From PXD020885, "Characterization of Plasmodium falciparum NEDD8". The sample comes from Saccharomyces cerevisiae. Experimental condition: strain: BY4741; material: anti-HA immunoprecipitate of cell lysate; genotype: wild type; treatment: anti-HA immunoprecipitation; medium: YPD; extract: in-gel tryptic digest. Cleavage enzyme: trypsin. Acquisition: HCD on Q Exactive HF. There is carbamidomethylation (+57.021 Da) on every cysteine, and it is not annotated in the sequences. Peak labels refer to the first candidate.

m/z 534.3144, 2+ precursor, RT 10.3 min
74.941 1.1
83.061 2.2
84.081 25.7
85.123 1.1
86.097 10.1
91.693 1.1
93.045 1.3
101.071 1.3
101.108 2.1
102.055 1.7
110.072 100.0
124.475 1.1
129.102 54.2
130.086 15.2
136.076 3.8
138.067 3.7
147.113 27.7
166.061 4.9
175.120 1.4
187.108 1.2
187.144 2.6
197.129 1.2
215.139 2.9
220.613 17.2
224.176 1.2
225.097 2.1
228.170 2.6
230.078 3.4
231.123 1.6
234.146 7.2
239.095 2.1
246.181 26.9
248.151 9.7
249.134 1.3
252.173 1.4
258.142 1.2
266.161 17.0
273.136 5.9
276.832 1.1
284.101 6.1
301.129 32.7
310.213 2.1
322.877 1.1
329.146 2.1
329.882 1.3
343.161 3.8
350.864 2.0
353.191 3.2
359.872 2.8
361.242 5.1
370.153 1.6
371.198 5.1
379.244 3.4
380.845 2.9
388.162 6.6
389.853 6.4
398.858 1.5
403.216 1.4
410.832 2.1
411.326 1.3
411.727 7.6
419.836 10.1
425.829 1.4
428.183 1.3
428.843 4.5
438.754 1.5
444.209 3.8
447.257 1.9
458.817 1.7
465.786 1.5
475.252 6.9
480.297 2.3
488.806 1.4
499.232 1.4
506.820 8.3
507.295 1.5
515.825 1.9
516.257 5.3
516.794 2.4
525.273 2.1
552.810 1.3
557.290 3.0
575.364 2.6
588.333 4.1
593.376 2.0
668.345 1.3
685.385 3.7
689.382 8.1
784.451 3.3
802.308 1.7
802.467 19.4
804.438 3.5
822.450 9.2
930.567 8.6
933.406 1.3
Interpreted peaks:
m/z 147.11: y1 +K
m/z 246.18: y2 +V
m/z 475.25: y4 +ND
m/z 588.33: y5 +I
m/z 689.38: y6 +T
m/z 802.47: y7 +L
m/z 930.57: y8 +K
m/z 465.79: y8²⁺
m/z 266.16: b2 +HK
m/z 379.24: b3 +L
m/z 480.30: b4 +T
m/z 593.38: b5 +I
m/z 822.45: b7 +ND
m/z 411.73: b7²⁺
m/z 129.10: y1-H2O
m/z 130.09: y1-NH3
m/z 228.17: y2-H2O
m/z 784.45: y7-H2O
m/z 248.15: b2-H2O
m/z 249.13: b2-NH3
m/z 575.36: b5-H2O
m/z 804.44: b7-H2O
m/z 403.22: b7-NH3²⁺
m/z 187.14: int LT-CO
m/z 197.13: int LT-H2O
m/z 215.14: int LT
m/z 230.08: int ND
m/z 329.15: int NDV
m/z 343.16: int IND
m/z 444.21: int TIND
m/z 84.08: imm K-NH3
m/z 86.10: imm L/I
m/z 101.11: imm K
m/z 110.07: imm H
Peptide call: HKLTINDVK
Confidence in the match: high, 99%
Other contenders: none found
Modifications: none; Calculated monoisotopic mass: 1066.6135 Da; Intensity explained: 65%; Backbone bonds with an ion: 7 of 8; Source protein: Tryptophan--tRNA ligase, cytoplasmic (WRS1, Q12109); Residues: 152-160